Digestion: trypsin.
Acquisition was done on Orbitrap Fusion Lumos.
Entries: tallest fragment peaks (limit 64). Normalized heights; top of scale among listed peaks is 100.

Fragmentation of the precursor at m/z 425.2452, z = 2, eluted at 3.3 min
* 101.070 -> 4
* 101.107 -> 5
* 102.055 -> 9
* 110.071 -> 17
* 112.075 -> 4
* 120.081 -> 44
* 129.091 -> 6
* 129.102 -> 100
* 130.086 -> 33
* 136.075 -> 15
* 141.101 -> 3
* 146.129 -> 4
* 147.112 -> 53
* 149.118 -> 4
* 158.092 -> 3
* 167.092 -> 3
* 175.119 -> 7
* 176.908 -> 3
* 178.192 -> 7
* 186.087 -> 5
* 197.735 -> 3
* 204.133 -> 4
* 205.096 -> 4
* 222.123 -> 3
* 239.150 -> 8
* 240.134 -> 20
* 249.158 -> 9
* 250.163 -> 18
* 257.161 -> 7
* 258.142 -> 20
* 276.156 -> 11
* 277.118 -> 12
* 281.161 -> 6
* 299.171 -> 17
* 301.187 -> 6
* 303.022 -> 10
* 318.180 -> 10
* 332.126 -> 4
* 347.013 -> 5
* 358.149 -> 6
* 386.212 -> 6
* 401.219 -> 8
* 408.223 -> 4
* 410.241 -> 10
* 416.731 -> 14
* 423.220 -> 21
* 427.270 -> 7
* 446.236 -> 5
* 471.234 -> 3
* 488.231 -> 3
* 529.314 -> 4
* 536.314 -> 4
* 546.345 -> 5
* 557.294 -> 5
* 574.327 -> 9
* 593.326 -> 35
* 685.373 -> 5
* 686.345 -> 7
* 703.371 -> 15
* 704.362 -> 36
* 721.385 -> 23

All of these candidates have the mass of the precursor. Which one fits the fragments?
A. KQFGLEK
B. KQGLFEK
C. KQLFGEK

B, namely KQGLFEK. b and y ions matched to peaks: 7 for A, 10 for B and 7 for C.

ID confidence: 99%
Peak annotations: 147.112 = y1 +K, 276.156 = y2 +E, 423.220 = y3 +F, 536.314 = y4 +L, 593.326 = y5 +G, 721.385 = y6 +Q, 257.161 = b2 +KQ, 427.270 = b4 +GL, 574.327 = b5 +F, 703.371 = b6 +E, 129.102 = y1-H2O, 130.086 = y1-NH3, 258.142 = y2-H2O, 704.362 = y6-NH3, 239.150 = b2-H2O, 240.134 = b2-NH3, 410.241 = b4-NH3, 685.373 = b6-H2O, 686.345 = b6-NH3, 101.107 = a1, 416.731 = prec-NH3++, 158.092 = internal-QG-CO, 186.087 = internal-QG, 277.118 = internal-FE, 299.171 = internal-QGL, 318.180 = internal-GLF, 446.236 = internal-QGLF, 101.070 = imm(Q), 102.055 = imm(E), 120.081 = imm(F)